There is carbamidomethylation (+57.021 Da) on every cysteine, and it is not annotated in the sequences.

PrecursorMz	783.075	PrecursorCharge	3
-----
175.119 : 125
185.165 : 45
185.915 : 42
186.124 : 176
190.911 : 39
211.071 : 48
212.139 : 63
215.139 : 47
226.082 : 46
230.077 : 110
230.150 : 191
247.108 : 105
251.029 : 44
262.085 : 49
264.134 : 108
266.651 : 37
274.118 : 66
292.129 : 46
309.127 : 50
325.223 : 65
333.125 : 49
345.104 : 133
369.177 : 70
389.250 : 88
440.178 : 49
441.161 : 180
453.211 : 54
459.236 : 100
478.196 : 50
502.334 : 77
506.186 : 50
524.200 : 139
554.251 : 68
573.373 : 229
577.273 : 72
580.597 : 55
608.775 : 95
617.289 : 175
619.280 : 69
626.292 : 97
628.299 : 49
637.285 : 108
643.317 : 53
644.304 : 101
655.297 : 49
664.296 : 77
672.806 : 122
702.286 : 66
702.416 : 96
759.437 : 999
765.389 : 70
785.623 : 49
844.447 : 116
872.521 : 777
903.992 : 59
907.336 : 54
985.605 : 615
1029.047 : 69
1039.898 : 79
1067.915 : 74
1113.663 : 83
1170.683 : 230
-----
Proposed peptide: QYGKPSPGTNM[+15.9949]GQLLGEALTLR
Chance of being right: 99%
Modifications: oxidation on M11 | Intensity explained: 59% | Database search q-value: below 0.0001 | Protein match: RagB/SusD domain protein (Fjoh_0184, A5FNK0) | Neutral mass: 2346.203 Da | Residues the ladder does not order: Q1-Y2, G3-M11, T20-L21
Fragment matches: 175.12 [y1], 186.12 [y3-H2O++], 215.14 [LT internal], 262.09 [NM[+15.9949] internal], 264.13 [a2], 274.12 [b2-H2O], 292.13 [b2], 333.13 [M[+15.9949]GQ internal], 389.25 [y3], 459.24 [b4-H2O], 502.33 [y4], 573.37 [y5], 608.78 [b12-H2O++], 643.32 [b6-H2O], 644.30 [b6-NH3], 672.81 [b13-H2O++], 702.42 [y6], 759.44 [y7], 872.52 [y8], 985.61 [y9], 1113.66 [y10], 1170.68 [y11]

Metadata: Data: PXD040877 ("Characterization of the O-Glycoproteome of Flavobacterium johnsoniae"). Biological source: Flavobacterium johnsoniae UW101. Conditions of this sample: strain: UW101; extract: SDS-PAGE gel bands, trypsin digest. The sample was digested using trypsin. Data acquired on Orbitrap Fusion Lumos.